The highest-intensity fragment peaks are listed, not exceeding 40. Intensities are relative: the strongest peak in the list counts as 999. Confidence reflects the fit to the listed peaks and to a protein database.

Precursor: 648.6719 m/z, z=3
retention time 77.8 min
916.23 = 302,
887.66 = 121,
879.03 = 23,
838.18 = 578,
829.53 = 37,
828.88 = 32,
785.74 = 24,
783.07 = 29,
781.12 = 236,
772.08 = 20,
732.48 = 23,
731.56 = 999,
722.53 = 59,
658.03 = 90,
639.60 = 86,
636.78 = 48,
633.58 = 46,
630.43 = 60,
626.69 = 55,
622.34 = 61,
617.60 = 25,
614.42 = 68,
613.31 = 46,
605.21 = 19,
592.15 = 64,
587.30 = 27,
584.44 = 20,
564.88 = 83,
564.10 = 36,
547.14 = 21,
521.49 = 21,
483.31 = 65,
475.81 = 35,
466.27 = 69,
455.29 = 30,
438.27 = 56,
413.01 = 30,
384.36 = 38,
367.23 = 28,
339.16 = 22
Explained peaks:
- y4, 587.30
- y8 2+, 521.49
- y9 2+ +S, 564.88
- y10 2+ +V, 614.42
- y11 2+ +S, 658.03
- y12 2+ +F, 731.56
- y13 2+ +V, 781.12
- y14 2+ +N, 838.18
- y15 2+ +V, 887.66
- y16 2+ +G, 916.23
- b4, 384.36
- b5 +V, 483.31
- b6 +F, 630.43
- b4-NH3, 367.23
Leading candidate: LGVNVFSVSTDTHFVH(cam)K
Confidence in the match: tentative
Not ruled out: LGVNVFSVSTDTH(cam)FVHK - doubtful
Same sequence; the site is what is uncertain.
Neutral mass: 1942.994 Da

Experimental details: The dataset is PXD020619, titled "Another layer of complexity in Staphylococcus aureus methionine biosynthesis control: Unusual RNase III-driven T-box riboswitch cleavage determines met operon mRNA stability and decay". organism=Staphylococcus aureus subsp. aureus str. Newman. The sample: strain: Newman; material: cells; medium: chemically defined medium without methionine; treatment: methionine addition after methionine deprivation; dose: 10 mM methionine; time: 240 min after methionine addition; method: Orbitrap Elite, label-free. Enzyme used for proteolysis: trypsin. Fragmentation was carried out by CID. Fragments were measured at unit resolution, so match them within 0.5 m/z.